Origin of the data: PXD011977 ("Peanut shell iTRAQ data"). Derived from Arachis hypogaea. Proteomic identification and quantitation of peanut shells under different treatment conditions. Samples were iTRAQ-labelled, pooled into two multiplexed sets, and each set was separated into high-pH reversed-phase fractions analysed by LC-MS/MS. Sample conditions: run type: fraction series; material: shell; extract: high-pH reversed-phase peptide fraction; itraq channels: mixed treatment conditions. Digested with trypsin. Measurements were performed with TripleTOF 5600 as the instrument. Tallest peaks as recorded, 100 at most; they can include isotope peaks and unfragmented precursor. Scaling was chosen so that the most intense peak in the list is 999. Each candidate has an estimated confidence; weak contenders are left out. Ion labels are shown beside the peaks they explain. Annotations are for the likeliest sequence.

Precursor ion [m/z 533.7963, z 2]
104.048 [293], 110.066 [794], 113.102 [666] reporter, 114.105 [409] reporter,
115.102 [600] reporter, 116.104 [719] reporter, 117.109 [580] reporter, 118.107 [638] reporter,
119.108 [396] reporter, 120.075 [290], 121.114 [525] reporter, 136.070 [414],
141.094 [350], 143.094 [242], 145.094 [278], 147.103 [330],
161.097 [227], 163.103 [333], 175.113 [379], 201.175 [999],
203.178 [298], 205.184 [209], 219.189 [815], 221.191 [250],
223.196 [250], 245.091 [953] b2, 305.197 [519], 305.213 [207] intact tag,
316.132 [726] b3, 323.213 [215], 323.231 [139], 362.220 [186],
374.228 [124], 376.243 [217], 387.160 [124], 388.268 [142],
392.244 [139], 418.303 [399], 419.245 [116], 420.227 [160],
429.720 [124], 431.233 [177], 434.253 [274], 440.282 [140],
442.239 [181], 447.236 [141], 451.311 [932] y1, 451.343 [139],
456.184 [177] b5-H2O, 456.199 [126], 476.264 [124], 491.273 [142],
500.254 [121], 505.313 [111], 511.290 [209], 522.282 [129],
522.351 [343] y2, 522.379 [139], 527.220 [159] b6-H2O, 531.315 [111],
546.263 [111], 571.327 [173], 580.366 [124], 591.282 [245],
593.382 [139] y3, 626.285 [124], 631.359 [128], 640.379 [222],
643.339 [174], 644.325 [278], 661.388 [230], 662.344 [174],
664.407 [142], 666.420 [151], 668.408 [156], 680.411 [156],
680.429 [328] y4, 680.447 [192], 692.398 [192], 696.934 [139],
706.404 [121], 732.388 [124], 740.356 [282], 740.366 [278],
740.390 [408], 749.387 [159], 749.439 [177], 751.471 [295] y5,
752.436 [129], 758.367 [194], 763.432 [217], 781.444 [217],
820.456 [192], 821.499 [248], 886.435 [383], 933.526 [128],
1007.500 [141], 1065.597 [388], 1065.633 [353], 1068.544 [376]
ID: [Acetyl]-AMAASAAK[iTRAQ8plex] [firm]
Mods: acetylation on the N-terminus and an iTRAQ 8-plex tag on K8
Theoretical neutral mass: 1065.5795 Da
Precursor mass error: -1.4 ppm
Share of listed intensity explained: 31%
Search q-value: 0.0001
Observed mass: 1065.578 Da